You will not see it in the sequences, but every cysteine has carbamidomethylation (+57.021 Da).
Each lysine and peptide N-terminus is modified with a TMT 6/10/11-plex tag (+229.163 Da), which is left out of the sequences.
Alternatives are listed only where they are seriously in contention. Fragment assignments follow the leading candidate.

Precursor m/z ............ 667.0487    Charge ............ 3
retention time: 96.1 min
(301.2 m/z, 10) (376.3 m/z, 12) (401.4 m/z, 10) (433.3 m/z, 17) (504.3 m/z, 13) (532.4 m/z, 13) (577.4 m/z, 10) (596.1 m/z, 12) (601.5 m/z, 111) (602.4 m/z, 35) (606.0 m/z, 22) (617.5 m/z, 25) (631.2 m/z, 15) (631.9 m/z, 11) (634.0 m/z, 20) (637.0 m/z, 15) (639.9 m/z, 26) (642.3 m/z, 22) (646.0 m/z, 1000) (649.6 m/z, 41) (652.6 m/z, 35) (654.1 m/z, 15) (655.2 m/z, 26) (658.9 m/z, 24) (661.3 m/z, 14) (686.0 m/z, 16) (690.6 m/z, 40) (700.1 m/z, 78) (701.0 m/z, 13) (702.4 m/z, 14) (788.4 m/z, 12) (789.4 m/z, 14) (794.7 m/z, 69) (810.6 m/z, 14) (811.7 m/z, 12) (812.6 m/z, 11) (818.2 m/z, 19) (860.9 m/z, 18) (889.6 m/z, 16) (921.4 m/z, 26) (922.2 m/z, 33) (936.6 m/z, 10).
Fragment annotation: 601.5: y4, 606.0: b6^2, 649.6: b7^2, 700.1: b8^2, 602.4: y4 isotope
Candidate: M[+15.9949]KMPTFSTPGAK
Confidence in the match: likely, 70%
Close rivals: MKM[+15.9949]PTFSTPGAK (long shot, 25%)
The doubt is over which residue is modified.
Precursor neutral mass: 1998.124 Da

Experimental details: The sample was obtained from Homo sapiens. The proteins underwent trypsin digestion. Instrument: Orbitrap Fusion, CID. MS2 resolution: low (0.5 m/z tolerance).